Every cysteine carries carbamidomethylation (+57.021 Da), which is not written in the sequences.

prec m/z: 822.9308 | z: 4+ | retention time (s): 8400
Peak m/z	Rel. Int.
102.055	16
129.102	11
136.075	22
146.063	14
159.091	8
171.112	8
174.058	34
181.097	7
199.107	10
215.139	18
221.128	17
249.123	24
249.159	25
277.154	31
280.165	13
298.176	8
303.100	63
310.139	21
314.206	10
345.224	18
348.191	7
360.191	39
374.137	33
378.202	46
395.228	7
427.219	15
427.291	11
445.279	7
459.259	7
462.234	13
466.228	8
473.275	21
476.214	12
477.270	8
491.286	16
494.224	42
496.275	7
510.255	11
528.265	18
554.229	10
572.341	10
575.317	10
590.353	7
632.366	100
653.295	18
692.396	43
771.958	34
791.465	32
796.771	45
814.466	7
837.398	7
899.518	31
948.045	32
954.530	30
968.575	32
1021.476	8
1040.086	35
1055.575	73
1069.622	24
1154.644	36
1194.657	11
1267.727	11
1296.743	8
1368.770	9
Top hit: (+42.01)-MEAPTVETPPDPSPPSAPAPALVPLRAPDVAR (very likely, 90%)
Observed mass: 3287.694 Da
Annotated peaks:
632.366 → y19 3+
303.100 → b2
796.771 → y24 3+
494.224 → int PPDPS
1040.086 → y21 2+
771.958 → y15 2+
174.058 → b1
374.137 → b3
948.045 → y19 2+
899.518 → y18 2+
310.139 → int PPD
528.265 → int PTVET
345.224 → y3
653.295 → b6-H2O
102.055 → immonium E
427.219 → int PTVE
146.063 → a1
280.165 → int PTV-H2O
1194.657 → y24 2+
554.229 → b5-H2O
298.176 → int PTV
466.228 → int PSPPS

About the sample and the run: Species of origin: Homo sapiens. Recorded for this sample: method: strong cation exchange fractionation; extract: strong cation exchange peptide fraction; fraction: SCX fraction 3. The digesting enzyme was trypsin. The experiment used HCD for fragmentation.